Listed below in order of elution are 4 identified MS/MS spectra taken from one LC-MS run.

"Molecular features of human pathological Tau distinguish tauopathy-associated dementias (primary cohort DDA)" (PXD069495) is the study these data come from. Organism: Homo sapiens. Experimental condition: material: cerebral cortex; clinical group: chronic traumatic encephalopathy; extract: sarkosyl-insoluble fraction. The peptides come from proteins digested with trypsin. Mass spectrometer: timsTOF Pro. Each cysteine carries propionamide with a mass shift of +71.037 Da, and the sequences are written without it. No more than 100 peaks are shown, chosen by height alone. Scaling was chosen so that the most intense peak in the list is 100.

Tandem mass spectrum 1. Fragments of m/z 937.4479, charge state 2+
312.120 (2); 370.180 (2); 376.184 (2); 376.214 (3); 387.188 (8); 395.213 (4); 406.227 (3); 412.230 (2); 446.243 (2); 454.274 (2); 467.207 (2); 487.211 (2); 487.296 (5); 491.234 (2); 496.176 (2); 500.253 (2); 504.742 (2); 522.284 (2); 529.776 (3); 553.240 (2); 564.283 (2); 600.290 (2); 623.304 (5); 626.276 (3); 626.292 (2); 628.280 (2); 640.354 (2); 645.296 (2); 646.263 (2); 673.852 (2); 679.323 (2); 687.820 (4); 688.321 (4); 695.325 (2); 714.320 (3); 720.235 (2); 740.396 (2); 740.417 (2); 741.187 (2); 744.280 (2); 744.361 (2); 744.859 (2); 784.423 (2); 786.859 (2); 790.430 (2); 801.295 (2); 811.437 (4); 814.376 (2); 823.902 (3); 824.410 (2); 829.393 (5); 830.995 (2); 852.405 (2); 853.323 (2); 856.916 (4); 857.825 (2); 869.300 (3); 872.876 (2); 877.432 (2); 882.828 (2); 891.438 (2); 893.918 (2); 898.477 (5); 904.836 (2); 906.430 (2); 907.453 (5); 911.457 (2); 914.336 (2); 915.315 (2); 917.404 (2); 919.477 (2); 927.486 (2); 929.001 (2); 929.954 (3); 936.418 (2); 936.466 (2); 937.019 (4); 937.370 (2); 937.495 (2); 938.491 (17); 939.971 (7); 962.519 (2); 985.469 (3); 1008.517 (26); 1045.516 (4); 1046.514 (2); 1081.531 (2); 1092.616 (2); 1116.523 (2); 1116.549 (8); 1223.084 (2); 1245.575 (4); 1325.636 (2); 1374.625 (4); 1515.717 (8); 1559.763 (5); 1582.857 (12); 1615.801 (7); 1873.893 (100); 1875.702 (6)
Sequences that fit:
- DISAIEEAM(ox)SASLQQHK, 99%
Modifications: oxidation on M9
Bonds covered: 9 of 16
Species: Homo sapiens
Residues the ladder does not order: D1-A4, S12-Q14, Q15-K17
Identified fragments: 387.188 is b(4); 412.230 is y(3); 623.304 is y(11)(2+); 687.820 is y(12)(2+); 688.321 is y(12)(2+) 13C; 740.396 is y(6); 744.361 is y(13)(2+); 744.859 is y(13)(2+) 13C; 811.437 is y(7); 814.376 is y(15)-H2O(2+); 829.393 is b(8); 898.477 is y(8); 1045.516 is y(9); 1046.514 is y(9) 13C; 1116.549 is y(10); 1245.575 is y(11); 1374.625 is y(12); 1873.893 is precursor

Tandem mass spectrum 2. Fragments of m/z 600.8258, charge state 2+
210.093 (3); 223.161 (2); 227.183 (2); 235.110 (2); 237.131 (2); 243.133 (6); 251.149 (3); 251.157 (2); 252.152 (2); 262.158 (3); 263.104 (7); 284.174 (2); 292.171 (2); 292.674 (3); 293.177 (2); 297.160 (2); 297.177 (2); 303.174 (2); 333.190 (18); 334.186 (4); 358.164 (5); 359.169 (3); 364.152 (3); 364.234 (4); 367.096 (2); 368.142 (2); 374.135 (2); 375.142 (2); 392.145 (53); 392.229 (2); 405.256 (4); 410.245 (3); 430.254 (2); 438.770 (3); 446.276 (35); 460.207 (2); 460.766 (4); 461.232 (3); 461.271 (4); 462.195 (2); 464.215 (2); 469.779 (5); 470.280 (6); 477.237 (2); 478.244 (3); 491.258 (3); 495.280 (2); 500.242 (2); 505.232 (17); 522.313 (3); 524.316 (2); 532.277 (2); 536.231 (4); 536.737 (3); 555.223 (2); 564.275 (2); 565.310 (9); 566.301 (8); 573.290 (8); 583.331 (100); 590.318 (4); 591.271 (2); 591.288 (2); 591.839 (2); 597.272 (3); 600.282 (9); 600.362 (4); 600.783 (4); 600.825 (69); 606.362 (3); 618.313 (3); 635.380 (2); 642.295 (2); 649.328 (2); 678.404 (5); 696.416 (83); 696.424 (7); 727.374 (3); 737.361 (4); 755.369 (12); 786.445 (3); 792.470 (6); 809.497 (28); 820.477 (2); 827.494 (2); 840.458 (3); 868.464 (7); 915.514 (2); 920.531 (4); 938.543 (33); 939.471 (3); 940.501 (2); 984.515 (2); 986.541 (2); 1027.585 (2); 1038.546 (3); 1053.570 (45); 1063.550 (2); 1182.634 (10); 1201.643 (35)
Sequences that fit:
- FDELLHLASR, 99%
Modifications: none
Bonds covered: 7 of 9
Species: Homo sapiens
Residues the ladder does not order: A8-R10
Identified fragments: 235.110 is a(2); 243.133 is EL internal; 251.149 is LH internal; 263.104 is b(2); 292.171 is y(5)(2+); 333.190 is y(3); 358.164 is DEL internal; 364.152 is a(3); 364.234 is LLH internal; 374.135 is b(3)-H2O; 392.145 is b(3); 405.256 is y(7)(2+); 446.276 is y(4); 460.766 is y(8)-H2O(2+); 461.271 is y(8)-NH3(2+); 469.779 is y(8)(2+); 477.237 is a(4); 505.232 is b(4); 565.310 is y(5)-H2O; 566.301 is y(5)-NH3; 583.331 is y(5); 590.318 is a(5); 600.825 is precursor(2+); 618.313 is b(5); 678.404 is y(6)-H2O; 696.416 is y(6); 737.361 is b(6)-H2O; 755.369 is b(6); 792.470 is y(7)-NH3; 809.497 is y(7); 840.458 is a(7); 868.464 is b(7); 920.531 is y(8)-H2O; 938.543 is y(8); 1053.570 is y(9)

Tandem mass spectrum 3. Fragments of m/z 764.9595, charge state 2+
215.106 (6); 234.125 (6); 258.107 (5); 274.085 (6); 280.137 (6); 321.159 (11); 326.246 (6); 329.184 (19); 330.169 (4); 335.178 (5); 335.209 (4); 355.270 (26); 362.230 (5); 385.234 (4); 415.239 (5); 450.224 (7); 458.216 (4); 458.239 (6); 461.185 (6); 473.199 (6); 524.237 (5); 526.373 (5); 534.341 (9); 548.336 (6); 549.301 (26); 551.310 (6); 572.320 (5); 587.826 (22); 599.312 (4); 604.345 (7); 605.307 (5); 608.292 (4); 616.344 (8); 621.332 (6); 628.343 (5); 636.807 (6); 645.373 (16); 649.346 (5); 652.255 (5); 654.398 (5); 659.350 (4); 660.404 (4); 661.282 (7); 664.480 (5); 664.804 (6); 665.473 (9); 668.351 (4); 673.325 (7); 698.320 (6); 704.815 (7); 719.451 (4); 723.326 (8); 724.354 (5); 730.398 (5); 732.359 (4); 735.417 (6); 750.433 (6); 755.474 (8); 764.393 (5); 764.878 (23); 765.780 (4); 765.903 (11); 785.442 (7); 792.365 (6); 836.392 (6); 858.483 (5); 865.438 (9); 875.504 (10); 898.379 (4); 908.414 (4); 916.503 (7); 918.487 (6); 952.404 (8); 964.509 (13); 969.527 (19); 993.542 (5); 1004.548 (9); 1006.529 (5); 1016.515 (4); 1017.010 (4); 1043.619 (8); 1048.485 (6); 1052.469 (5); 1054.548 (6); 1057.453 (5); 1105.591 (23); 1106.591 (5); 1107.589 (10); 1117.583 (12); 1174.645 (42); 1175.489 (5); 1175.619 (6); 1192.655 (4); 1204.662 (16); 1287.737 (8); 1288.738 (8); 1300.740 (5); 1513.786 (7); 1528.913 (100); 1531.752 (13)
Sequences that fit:
- KLLPLVSDEVFIR, 99%
Modifications: none
Bonds covered: 5 of 12
Species: Homo sapiens
Residues the ladder does not order: K1-L2, P4-L5, S7-E9, V10-R13
Identified fragments: 355.270 is b(3); 534.341 is y(4); 587.826 is y(10)(2+); 645.373 is y(5)-H2O; 664.480 is b(6); 865.438 is y(7); 964.509 is y(8); 1174.645 is y(10); 1287.737 is y(11); 1288.738 is y(11) 13C; 1528.913 is precursor

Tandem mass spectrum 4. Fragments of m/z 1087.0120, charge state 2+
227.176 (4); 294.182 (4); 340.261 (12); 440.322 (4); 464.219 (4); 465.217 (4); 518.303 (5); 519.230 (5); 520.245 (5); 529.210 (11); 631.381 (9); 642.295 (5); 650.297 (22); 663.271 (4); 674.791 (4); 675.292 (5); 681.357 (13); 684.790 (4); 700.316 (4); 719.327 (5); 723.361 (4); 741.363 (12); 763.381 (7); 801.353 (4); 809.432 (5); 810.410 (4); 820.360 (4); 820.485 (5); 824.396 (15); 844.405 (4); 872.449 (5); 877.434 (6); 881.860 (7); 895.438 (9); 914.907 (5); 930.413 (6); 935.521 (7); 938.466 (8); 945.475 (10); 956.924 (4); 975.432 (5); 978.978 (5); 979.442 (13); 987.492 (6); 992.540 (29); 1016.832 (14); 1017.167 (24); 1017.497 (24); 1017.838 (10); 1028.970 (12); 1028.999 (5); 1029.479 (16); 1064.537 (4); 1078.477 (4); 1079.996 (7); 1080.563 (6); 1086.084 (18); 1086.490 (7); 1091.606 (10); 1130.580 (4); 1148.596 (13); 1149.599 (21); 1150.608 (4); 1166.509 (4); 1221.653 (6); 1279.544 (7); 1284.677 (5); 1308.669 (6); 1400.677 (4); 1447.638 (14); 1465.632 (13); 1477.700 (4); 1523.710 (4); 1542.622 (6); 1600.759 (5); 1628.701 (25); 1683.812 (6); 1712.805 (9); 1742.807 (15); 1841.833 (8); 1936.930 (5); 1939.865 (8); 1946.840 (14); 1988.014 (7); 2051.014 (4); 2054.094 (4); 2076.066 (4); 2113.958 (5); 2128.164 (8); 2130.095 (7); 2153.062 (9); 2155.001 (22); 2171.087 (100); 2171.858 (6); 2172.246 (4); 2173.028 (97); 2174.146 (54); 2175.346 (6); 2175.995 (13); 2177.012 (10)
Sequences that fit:
- LLLAGYDDFNCNIWDAMK, 90%
Modifications: only the fixed ones
Bonds covered: 8 of 17
Species: Homo sapiens
Residues the ladder does not order: G5-Y6, D7-C11, D15-K18
Identified fragments: 227.176 is b(2); 340.261 is b(3); 464.219 is y(4); 631.381 is b(6); 650.297 is y(5); 763.381 is y(6); 877.434 is y(7); 881.860 is y(14)(2+); 1078.477 is precursor-NH3(2+); 1279.544 is b(11)-NH3; 1523.710 is b(13); 1542.622 is y(12); 1946.840 is y(16)